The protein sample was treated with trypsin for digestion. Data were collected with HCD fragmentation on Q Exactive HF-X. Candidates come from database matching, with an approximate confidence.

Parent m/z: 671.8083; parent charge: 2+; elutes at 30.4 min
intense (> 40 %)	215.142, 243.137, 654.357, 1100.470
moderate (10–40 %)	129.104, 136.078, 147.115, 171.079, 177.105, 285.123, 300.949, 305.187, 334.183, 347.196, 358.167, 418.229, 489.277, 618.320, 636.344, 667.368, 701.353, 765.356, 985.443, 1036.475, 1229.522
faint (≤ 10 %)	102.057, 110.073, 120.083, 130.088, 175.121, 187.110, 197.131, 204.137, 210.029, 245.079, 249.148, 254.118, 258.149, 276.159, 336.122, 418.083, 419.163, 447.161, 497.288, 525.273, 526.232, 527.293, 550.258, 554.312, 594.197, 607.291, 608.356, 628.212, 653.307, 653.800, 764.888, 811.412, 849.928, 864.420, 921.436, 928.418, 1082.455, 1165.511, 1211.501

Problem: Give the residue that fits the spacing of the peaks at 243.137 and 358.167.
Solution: The gap equals 115.030 and corresponds to aspartate (D), which has a residue mass of 115.027.

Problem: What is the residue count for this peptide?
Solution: 12 residues in total.

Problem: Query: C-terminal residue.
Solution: It is lysine (K).

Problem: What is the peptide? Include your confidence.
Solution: IEDGYM[Oxidation]EAAAEK
Probability correct: 99%

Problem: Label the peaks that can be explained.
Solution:
102.057,E immonium
129.104,y1-H2O
130.088,y1-NH3
136.078,Y immonium
147.115,y1
215.142,a2
243.137,b2
245.079,int. ED
258.149,y2-H2O
276.159,y2
336.122,int. DGY
347.196,y3
358.167,b3
419.163,int. M[Oxidation]EAA
489.277,y5
618.320,y6
701.353,y7-CH4SO
765.356,y7
864.420,y8-CH4SO
928.418,y8
985.443,y9
1036.475,y10-CH4SO
1082.455,y10-H2O
1100.470,y10
1165.511,y11-CH4SO
1211.501,y11-H2O
1229.522,y11

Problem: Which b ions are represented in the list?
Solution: b2 and b3.

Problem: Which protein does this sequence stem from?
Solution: UDP-N-acetylglucosamine 1-carboxyvinyltransferase (murA, A0A1D2JY01, Brochothrix thermosphacta), residues 140 to 151.